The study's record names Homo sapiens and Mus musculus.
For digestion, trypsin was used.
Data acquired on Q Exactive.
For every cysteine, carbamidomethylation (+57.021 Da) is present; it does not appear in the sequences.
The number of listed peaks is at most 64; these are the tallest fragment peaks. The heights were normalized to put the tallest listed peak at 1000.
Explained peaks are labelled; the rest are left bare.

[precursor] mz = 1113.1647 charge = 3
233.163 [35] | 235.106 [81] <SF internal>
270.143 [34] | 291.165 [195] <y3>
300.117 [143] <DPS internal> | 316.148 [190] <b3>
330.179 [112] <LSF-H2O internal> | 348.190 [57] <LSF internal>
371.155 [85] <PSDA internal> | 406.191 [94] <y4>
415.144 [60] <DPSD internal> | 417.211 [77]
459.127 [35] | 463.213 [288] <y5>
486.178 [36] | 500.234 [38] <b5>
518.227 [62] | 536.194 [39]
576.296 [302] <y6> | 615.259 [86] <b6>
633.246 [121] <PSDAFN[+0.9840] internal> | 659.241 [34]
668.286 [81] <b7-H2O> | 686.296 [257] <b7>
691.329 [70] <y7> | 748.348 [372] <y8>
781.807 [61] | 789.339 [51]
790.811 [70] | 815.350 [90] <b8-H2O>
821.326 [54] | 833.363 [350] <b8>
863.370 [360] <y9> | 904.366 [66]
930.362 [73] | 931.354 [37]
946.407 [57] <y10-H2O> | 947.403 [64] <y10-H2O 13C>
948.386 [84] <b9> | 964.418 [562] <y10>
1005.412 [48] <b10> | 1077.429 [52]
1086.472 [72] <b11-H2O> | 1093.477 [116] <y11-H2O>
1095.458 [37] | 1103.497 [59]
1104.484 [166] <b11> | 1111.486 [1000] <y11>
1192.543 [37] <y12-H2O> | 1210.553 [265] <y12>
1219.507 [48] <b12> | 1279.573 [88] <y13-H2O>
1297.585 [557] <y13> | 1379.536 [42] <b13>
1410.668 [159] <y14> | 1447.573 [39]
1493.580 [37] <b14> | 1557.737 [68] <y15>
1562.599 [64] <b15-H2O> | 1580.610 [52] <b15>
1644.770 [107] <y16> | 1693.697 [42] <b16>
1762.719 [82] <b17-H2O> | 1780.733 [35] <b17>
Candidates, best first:
#1 SLDPSDAFN[+0.9840]GVDCNSLSFLSVFTDGDLGDSGK (prob. 95%)
Monoisotopic mass: 3336.4616 Da
Error: +3.2 ppm
Backbone bonds with an ion: 26 of 31
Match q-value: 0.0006
Neutral mass: 3336.472 Da
Order not shown by the fragments: S1-D3, P4-S5, S30-K32